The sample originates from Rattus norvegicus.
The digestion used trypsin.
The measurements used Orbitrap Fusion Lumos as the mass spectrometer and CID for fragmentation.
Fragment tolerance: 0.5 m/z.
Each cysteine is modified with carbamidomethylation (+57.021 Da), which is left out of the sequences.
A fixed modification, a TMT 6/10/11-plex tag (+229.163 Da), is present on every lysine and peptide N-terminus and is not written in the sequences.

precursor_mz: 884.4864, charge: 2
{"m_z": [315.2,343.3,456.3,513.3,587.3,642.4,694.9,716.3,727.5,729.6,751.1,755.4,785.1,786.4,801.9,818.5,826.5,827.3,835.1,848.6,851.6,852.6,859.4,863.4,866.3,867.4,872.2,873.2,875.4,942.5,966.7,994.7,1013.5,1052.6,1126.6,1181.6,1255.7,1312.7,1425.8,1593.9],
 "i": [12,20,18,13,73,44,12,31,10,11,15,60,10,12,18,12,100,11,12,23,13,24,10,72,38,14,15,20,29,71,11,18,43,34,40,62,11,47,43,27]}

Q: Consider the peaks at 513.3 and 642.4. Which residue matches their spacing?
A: Here the gap is 129.1, a match for glutamate (E) with its residue mass of 129.0.

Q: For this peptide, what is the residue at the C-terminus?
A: Arginine, R.

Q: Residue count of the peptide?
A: 14 residues in total.

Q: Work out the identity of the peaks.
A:
315.2  a1
343.3  b1
456.3  b2
513.3  b3
587.3  y5
642.4  b4
716.3  y6
727.5  a5
755.4  b5
826.5  b6
827.3  b6 isotope
875.4  prec-18^2
942.5  y8
1013.5  y9
1052.6  b8
1126.6  y10
1181.6  b9
1255.7  y11
1312.7  y12
1425.8  y13
1593.9  b13

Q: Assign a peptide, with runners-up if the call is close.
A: LIGELAPEEPSLDR
Confidence: 0.99
Competing matches: nothing close